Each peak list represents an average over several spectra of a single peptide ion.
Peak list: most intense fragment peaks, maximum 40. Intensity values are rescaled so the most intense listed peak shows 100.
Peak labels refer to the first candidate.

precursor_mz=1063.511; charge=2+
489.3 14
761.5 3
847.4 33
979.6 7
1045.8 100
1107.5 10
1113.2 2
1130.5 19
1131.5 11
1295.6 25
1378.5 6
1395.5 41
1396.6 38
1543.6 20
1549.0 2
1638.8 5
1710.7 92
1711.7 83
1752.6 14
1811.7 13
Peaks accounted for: 489.3 = y4, 1395.5 = y12, 1710.7 = y15, 1811.7 = y16, 979.6 = b9, 1107.5 = b10, 1752.6 = b16, 1130.5 = y10-NH3, 1378.5 = y12-NH3, 1131.5 = y10-NH3 isotope, 1396.6 = y12 isotope, 1711.7 = y15 isotope
Hits:
#1 NVTTPAFTFQSNNNTDINK	90%
Elemental formula: C91H140N26O33 | Calculated mass: 2125.0076 Da | Share of listed intensity explained: 65% | Order not shown by the fragments: N1-T3, P5-F7, T8-F9, S11-T15, I17-K19

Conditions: Sample source (organism): Plasmodium falciparum. Ion dissociation was performed by CID. Low-resolution MS/MS; allow 0.5 m/z on fragment masses.